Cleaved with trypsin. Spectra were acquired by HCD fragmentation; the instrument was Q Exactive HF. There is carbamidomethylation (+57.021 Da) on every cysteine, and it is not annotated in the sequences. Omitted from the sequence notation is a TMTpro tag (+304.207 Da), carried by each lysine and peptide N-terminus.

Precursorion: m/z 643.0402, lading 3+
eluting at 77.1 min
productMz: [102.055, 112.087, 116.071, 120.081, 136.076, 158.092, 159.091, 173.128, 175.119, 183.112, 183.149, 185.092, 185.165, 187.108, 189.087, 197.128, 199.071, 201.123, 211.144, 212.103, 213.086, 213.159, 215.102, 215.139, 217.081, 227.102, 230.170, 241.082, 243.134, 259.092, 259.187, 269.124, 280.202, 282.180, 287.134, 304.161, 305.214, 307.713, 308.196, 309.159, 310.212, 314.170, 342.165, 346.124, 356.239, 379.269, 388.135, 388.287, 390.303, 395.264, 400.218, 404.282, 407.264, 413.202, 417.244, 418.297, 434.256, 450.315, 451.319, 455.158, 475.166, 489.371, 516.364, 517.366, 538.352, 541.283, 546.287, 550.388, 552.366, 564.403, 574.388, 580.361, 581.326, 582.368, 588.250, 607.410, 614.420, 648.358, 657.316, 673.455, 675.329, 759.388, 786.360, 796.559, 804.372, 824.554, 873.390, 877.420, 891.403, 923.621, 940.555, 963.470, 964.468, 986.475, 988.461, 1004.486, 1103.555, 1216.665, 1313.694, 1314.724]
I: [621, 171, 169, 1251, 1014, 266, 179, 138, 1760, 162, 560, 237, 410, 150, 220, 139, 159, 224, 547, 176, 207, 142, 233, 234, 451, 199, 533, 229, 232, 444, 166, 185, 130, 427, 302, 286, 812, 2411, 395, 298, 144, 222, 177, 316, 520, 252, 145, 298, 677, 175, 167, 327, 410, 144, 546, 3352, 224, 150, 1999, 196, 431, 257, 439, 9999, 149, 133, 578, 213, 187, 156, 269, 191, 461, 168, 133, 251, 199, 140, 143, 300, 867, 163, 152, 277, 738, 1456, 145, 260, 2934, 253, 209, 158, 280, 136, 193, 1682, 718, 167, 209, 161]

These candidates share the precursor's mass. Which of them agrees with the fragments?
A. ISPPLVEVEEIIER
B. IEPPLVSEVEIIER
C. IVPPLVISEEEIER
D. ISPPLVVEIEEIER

Answer: C

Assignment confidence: confident
Peak assignments: 175.119 y1, 304.161 y2, 417.244 y3, 546.287 y4, 675.329 y5, 804.372 y6, 891.403 y7, 1004.486 y8, 1103.555 y9, 1313.694 y11, 418.297 b1, 517.366 b2, 614.420 b3, 824.554 b5, 923.621 b6, 158.092 y1-NH3, 287.134 y2-NH3, 400.218 y3-NH3, 657.316 y5-H2O, 786.360 y6-H2O, 873.390 y7-H2O, 986.475 y8-H2O, 390.303 a1, 489.371 a2, 796.559 a5, 173.128 internal IS-CO, 183.112 internal IS-H2O, 183.149 internal PL-CO, 185.165 internal LV-CO, 189.087 internal SE-CO, 197.128 internal VP, 199.071 internal SE-H2O, 201.123 internal IS, 211.144 internal PL, 213.159 internal LV, 215.139 internal EI-CO, 217.081 internal SE, 241.082 internal EE-H2O, 243.134 internal EI, 259.092 internal EE, 308.196 internal PPL, 310.212 internal PLV, 346.124 internal SEE, 388.135 internal EEE, 407.264 internal VPPL, 475.166 internal SEEE, 102.055 immonium E, 112.087 immonium R-NH3, 305.214 whole tag